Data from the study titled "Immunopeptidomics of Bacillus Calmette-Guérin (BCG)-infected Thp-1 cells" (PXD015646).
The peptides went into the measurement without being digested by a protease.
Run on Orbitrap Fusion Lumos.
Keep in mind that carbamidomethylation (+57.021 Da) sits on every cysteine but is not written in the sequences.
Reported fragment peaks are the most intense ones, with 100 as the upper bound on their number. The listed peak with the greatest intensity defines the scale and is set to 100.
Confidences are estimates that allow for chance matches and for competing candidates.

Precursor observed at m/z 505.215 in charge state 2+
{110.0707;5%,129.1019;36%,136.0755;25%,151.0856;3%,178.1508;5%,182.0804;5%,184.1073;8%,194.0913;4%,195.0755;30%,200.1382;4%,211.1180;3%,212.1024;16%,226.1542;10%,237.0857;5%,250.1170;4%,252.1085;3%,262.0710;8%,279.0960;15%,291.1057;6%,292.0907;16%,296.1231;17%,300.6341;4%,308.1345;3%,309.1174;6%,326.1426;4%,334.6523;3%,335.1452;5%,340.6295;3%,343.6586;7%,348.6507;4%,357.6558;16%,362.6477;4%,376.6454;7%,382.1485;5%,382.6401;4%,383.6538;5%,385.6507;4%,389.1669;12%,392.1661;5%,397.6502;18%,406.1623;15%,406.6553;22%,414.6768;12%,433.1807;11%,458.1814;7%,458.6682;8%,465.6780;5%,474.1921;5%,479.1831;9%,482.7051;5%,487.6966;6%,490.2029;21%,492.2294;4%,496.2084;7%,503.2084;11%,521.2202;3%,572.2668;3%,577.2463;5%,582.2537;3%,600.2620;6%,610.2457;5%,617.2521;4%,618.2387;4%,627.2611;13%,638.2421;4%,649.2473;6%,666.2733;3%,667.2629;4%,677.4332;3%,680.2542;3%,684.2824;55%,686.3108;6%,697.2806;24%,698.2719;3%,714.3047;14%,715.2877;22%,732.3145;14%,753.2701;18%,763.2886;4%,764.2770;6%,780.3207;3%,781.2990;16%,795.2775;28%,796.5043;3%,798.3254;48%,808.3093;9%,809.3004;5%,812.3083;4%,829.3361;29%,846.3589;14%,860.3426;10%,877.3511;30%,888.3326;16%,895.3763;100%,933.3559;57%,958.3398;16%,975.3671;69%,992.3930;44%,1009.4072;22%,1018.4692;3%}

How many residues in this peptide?
9 residues long.

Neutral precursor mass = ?
Multiplying (m/z − 1.00728) by 2 gives a neutral mass of 1008.415 Da.

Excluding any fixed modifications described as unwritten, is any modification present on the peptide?
No modifications to list.

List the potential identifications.
NPNGHGHNY (prob. 0.99)

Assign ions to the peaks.
y1: 182.08
y2: 296.12
y3: 433.18
y4: 490.20
y5: 627.26
y6: 684.28
y7: 798.33
y8: 895.38
b2: 212.10
b3: 326.14
b6: 577.25
b7: 714.30
b7^2: 357.66
b8^2: 414.68
y2-NH3: 279.10
y7-NH3: 781.30
b2-H2O: 194.09
b2-NH3: 195.08
b3-H2O: 308.13
b3-NH3: 309.12
b7-NH3: 697.28
b7-H2O^2: 348.65
b8-NH3^2: 406.16
a2: 184.11
a7: 686.31
p-H2O^2: 496.21
int(HN): 252.11
int(GHGH): 389.17
int(PNGHGH): 600.26
imm. H: 110.07
imm. Y: 136.08

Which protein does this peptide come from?
6-pyruvoyl tetrahydrobiopterin synthase (PTS, Q03393, Homo sapiens), residues 45 to 53.